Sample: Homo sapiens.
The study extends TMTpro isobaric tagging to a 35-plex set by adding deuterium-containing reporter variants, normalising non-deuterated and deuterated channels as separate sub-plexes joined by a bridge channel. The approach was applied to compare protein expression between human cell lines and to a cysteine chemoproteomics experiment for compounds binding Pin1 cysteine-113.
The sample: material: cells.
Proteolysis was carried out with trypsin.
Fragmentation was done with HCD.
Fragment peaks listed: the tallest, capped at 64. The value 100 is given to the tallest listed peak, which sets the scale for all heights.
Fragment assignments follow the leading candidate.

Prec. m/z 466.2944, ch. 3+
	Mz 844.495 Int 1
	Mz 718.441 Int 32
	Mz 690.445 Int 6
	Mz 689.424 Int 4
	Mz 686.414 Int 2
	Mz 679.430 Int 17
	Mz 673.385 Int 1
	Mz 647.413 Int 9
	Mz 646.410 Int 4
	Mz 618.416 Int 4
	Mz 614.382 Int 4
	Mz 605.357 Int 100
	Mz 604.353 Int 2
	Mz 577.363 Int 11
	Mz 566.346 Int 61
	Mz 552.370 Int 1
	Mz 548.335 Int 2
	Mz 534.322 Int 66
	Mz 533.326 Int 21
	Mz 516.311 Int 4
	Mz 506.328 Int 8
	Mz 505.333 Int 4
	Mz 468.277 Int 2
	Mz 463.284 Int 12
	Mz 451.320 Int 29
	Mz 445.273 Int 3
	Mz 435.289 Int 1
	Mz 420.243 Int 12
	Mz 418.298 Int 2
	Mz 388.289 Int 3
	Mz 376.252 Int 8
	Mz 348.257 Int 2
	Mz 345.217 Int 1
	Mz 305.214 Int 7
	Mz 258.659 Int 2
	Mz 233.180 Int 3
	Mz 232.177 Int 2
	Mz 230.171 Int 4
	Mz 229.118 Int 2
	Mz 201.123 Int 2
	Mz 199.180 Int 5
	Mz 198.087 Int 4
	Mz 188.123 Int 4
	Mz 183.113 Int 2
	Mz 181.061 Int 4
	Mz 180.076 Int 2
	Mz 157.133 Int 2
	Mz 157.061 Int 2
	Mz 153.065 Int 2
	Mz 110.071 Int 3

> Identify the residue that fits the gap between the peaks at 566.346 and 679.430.
Gap: 113.084 | Match: leucine or isoleucine (L/I) | Residue mass: 113.084

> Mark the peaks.
- 451.320: y1 +K[TMTpro]
- 566.346: y2 +D
- 679.430: y3 +L
- 376.252: b1 +[TMTpro]-A
- 463.284: b2 +S
- 534.322: b3 +A
- 605.357: b4 +A
- 718.441: b5 +L
- 548.335: y2-H2O
- 445.273: b2-H2O
- 516.311: b3-H2O
- 348.257: a1
- 435.289: a2
- 506.328: a3
- 577.363: a4
- 690.445: a5
- 201.123: internal LD-CO
- 229.118: internal LD
- 305.214: cleaved tag

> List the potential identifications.
[TMTpro]-ASAALLDK[TMTpro]
Probability correct: 0.99
Competing matches: none in contention